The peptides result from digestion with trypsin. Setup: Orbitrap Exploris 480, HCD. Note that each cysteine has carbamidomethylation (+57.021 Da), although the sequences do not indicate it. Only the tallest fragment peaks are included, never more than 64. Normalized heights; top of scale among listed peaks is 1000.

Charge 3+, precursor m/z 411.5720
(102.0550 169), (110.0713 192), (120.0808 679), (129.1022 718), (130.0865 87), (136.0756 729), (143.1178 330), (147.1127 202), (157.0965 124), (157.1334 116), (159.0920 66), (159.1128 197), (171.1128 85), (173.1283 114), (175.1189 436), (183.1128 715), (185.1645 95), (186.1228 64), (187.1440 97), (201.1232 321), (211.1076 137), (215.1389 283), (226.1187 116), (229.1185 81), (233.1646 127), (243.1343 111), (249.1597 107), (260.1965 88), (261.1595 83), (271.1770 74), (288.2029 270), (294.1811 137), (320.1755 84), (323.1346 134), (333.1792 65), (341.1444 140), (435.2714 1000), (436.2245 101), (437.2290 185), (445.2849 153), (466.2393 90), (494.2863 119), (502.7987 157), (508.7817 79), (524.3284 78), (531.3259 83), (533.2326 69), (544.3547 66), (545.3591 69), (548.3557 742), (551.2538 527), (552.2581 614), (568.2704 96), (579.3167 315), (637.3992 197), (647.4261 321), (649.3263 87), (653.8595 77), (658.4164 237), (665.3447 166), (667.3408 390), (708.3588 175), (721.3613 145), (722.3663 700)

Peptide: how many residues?
Its length is 10 residues.

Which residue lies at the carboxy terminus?
R, arginine.

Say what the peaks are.
- y1 +R, 175.12
- y2 +L, 288.20
- y3 +F, 435.27
- y4 +I, 548.36
- y5 +V, 647.43
- y7^2 +NK, 445.28
- y8^2 +D, 502.80
- b2 +EV, 229.12
- y2-17, 271.18
- y4-17, 531.33
- y8-17^2, 494.29
- b2-18, 211.11
- b5-18, 568.27
- b6-18, 667.34
- a1, 102.06
- a2, 201.12
- immonium F, 120.08

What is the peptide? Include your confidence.
* EVDNKVIFLR | 99%

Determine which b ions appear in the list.
b2.

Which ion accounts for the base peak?
m/z: 435.2714 | Ion: y3 | Description: the last 3 residues (FLR), charge 1+